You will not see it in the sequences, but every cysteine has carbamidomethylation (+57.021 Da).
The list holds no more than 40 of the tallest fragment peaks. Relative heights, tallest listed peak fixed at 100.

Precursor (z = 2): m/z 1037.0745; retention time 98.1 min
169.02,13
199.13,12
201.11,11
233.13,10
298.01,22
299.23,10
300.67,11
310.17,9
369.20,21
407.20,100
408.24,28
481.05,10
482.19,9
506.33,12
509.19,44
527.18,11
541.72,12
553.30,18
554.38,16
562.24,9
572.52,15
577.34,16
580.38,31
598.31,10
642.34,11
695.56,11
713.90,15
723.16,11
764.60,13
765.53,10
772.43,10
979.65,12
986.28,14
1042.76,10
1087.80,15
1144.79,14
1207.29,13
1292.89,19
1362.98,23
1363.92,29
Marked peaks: y(2) (310.17); y(3) (407.20); y(4) (506.33); y(5) (577.34); y(10) (1087.80); y(11) (1144.79); y(13) (1362.98); b(6) (527.18); b(7) (598.31); b(11) (986.28); b(6)-H2O (509.19); b(7)-H2O (580.38); b(9)-H2O (764.60); y(3) 13C (408.24)
Proposed sequence: AGTPAEAIAFGNAVLIAVPYK
Reliability: high, 90%
Mods: none; Chemical formula: C97H153N23O27; Monoisotopic mass: 2072.1306 Da; Error: +1.8 ppm; Explained intensity: 49%; Measured neutral mass: 2072.134 Da

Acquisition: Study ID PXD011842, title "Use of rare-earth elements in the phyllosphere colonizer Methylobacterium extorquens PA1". Sample source (organism): Methylorubrum extorquens PA1. Cells lysed in 8 M urea by sonication, reduced with TCEP, alkylated with iodoacetamide, trypsin-digested, C18-desalted; nanoLC on a 50 cm EASY-Spray C18 column, Orbitrap Fusion DDA top-speed with HCD and ion-trap MS2. Sample conditions: strain: PA1; material: bacterial cells. Digestion: trypsin. The fragmentation method was HCD, and the measurements were made on Orbitrap Fusion. MS2 resolution: low (0.5 m/z tolerance).